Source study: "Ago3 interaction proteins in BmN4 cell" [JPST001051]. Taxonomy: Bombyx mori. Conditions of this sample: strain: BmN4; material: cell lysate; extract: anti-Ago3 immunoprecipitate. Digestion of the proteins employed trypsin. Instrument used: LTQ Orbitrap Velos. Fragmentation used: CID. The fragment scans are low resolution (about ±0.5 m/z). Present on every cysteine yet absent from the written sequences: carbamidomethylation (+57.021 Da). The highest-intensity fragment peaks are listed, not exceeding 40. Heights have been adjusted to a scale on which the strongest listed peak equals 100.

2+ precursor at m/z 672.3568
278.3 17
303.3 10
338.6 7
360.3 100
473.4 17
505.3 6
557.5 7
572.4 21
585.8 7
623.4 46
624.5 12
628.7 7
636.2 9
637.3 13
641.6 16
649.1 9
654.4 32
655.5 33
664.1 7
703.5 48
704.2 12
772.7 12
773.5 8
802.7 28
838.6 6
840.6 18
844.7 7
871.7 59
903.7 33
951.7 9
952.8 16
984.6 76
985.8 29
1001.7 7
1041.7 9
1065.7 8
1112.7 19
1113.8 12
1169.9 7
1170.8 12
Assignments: 303.3 (y3); 360.3 (y4); 473.4 (y5); 572.4 (y6); 703.5 (y7); 802.7 (y8); 903.7 (y9); 1113.8 (y11); 557.5 (y11(2+)); 871.7 (b8); 984.6 (b9); 1041.7 (b10); 1112.7 (b11); 1169.9 (b12); 623.4 (b6-H2O); 624.5 (b6-H2O isotope); 985.8 (b9 isotope)
Plausible peptides: {"DDPITVMVLGAGR": "99%"}
Mods: none
Chemical formula: C57H98N16O19S
Precursor mass error: +5.6 ppm
Matched intensity: 66%
Bond coverage: 10 of 12
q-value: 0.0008
Stretches of unproven order: P3-I4